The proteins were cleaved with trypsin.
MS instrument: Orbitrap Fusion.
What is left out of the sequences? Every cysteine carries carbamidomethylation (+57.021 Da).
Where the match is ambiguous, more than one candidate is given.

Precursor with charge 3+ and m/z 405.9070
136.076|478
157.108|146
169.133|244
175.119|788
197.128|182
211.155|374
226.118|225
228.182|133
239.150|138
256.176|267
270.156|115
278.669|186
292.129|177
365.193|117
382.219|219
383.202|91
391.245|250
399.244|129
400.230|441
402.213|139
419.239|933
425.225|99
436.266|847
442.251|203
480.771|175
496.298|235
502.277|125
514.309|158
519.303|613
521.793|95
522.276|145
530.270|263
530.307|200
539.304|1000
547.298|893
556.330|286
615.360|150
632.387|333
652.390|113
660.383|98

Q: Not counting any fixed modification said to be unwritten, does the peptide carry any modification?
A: The answer is no.

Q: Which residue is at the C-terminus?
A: R (arginine).

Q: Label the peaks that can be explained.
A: y1+ = 175.119, y4+ = 556.330, y4++ = 278.669, y6++ = 399.244, y7++ = 480.771, y8++ = 530.307, b2+ = 256.176, b3+ = 419.239, b4+ = 547.298, b5+ = 660.383, y1-H2O+ = 157.108, y3-NH3+ = 442.251, y4-NH3+ = 539.304, y4-NH3++ = 270.156, y5-NH3+ = 652.390, y8-NH3++ = 521.793, b2-NH3+ = 239.150, b3-NH3+ = 402.213, b4-NH3+ = 530.270, a2+ = 228.182, a3+ = 391.245, a4+ = 519.303, a5+ = 632.387, p-NH3+++ = 400.230, internal PQ = 226.118, internal YQ = 292.129, internal PQR = 382.219, imm Y = 136.076

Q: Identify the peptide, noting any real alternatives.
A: {"RVYQIPQRR": "confident"}

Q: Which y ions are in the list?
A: y1, y4, y6, y7 and y8.

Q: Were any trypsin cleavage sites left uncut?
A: Uncut after R1 and R8; total 2.

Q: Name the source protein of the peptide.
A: Kinesin-like protein KIF1C (KIF1C, O43896), residues 724 to 732.